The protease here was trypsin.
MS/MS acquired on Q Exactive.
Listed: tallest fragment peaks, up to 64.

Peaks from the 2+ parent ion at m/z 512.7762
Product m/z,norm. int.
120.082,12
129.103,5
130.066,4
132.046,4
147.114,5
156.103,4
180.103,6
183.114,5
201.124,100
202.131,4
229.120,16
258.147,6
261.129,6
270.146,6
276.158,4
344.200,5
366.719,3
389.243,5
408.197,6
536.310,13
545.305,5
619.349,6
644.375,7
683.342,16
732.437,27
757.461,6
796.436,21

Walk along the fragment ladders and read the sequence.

Precursor neutral mass is 1023.538 Da (m/z 512.7762, charge state 2+).

Reading the y ions from the C-terminus, with water plus a proton (19.018) as the start:
y1 147.114: +128.096 = K
y2 276.158: +129.044 = E
y3 389.243: +113.085 = L/I
y4 536.310: +147.067 = F
y5 683.342: +147.032 = M(+15.99)
y6 796.436: +113.094 = L/I
Spacing between the final y ion and MH+: 228.11 = a gap that could be D + L/I, or E + V, or M + P

The steps fix <gap 228.11>LM[+15.9949]FLEK, where a mass stands for residues that they leave open. L = Leu or Ile.

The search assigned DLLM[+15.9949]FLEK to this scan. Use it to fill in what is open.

- DL: calculated 228.111, observed 228.11
Peptide mass: 1023.531 Da (calculated).

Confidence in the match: 99%
Fragment ions: {"y1": 147.114, "y2": 276.158, "y3": 389.243, "y4": 536.310, "y5": 683.342, "y6": 796.436, "b2": 229.120, "y1-18": 129.103, "y2-18": 258.147, "y5-64": 619.349, "y6-64": 732.437, "a2": 201.124, "internal LM[+15.9949]": 261.129, "internal LM[+15.9949]F": 408.197, "imm(F)": 120.082}